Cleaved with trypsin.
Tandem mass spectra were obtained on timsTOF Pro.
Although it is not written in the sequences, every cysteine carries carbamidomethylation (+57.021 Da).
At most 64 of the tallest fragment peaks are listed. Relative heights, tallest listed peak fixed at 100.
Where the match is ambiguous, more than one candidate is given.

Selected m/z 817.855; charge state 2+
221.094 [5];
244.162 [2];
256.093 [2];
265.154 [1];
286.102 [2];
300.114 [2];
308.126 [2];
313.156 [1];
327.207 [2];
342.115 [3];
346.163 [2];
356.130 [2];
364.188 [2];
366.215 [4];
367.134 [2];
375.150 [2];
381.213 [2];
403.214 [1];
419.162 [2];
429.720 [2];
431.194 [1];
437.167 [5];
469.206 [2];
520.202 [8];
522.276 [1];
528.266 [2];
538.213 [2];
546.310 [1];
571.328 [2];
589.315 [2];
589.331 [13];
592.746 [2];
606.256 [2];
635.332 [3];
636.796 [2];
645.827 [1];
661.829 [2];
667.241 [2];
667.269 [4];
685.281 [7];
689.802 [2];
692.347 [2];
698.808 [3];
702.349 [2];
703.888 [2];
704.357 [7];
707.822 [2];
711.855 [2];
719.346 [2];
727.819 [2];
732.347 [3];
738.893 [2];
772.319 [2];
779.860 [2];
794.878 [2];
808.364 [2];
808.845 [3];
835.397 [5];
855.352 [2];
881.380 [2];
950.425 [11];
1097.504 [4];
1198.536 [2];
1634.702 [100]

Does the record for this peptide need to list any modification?
None.

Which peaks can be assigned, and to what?
244.162: y2 +PK
589.331: y5 +PFT
704.357: y6 +D
835.397: y7 +M
950.425: y8 +D
1097.504: y9 +F
1198.536: y10 +T
707.822: y12^2 +SE
221.094: b2 +YG
308.126: b3 +S
437.167: b4 +E
538.213: b5 +T
685.281: b6 +F
327.207: y3-18
571.328: y5-18
698.808: y12-18^2
727.819: y13-17^2
419.162: b4-18
520.202: b5-18
667.269: b6-18
808.845: precursor-18^2
1634.702: precursor
375.150: int(GSET)

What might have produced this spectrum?
YGSETFDMDPFTPK (prob. 0.99)

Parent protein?
L-fucose isomerase (fucI, B2UN39), residues 91 to 104.